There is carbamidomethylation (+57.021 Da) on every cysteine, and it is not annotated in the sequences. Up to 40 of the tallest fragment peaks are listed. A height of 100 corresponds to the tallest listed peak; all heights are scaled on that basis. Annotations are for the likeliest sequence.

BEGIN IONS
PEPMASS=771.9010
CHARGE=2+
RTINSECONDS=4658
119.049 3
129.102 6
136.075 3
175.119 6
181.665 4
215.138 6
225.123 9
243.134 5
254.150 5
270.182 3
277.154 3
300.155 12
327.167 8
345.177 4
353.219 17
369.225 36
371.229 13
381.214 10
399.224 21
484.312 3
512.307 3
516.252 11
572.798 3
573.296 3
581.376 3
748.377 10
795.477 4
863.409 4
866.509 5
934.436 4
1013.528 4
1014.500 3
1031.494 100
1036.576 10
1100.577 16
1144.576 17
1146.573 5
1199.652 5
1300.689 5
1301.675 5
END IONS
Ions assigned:
y1+: 175.119
a2+: 215.138
b2-H2O+: 225.123
b2+: 243.134
LGV internal: 270.182
b3+: 300.155
a4+: 371.229
b4-H2O+: 381.214
b4+: 399.224
a5+: 484.312
b5+: 512.307
y9++: 516.252
y10++: 572.798
y10++ 13C: 573.296
y6+: 748.377
y7+: 863.409
y8+: 934.436
y9+: 1031.494
y10+: 1144.576
Shortlist: {"ELGVIPADCQLTAR": "firm"}
Theoretical neutral mass: 1541.7872 Da
Error: +0.2 ppm
Share of listed intensity explained: 61%
Cleavages seen: 8 of 13
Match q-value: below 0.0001
From protein: Possible arylsulfatase AtsD (Aryl-sulfate sulphohydrolase) (Arylsulphatase) (atsD, I6XVW9)
Position in protein: 277-290
Order not fixed by the main ion series: E1-L2, C9-A13
Probably mixed in: SGVTVSM[+15.9949]ADVLVPPR/2 at m/z 772.41, with b4+ 345.177, y3+ 369.225, y5+ 581.376, y7+ 795.477, y8+ 866.509, y10+ 1100.577, y11+ 1199.652, y12+ 1300.689

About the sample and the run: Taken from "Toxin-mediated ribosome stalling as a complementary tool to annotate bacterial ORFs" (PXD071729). Organism of origin: Mycobacterium tuberculosis H37Rv. Protease for the digest: trypsin. Spectrometer: Orbitrap Eclipse.